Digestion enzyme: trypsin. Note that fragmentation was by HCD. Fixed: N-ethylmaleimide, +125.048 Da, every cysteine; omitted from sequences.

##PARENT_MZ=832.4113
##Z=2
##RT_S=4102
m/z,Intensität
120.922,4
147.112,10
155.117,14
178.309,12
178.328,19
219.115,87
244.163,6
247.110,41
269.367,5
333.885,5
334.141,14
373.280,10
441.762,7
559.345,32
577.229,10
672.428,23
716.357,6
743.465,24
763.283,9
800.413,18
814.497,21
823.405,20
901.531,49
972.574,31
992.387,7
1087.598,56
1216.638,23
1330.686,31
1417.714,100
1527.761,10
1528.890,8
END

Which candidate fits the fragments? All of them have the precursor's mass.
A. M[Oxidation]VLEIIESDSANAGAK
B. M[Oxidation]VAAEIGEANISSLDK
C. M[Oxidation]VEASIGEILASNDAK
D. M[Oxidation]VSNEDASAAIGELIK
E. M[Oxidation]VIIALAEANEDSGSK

Chosen: D (M[Oxidation]VSNEDASAAIGELIK).

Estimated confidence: 0.99
Ions assigned: 147.112 = y1; 219.115 = a2; 247.110 = b2; 334.141 = b3; 373.280 = y3; 559.345 = y5; 577.229 = b5; 672.428 = y6; 743.465 = y7; 763.283 = b7; 800.413 = prec-CH4SO²⁺; 814.497 = y8; 823.405 = prec-H2O²⁺; 901.531 = y9; 972.574 = y10; 992.387 = b10; 1087.598 = y11; 1216.638 = y12; 1330.686 = y13; 1417.714 = y14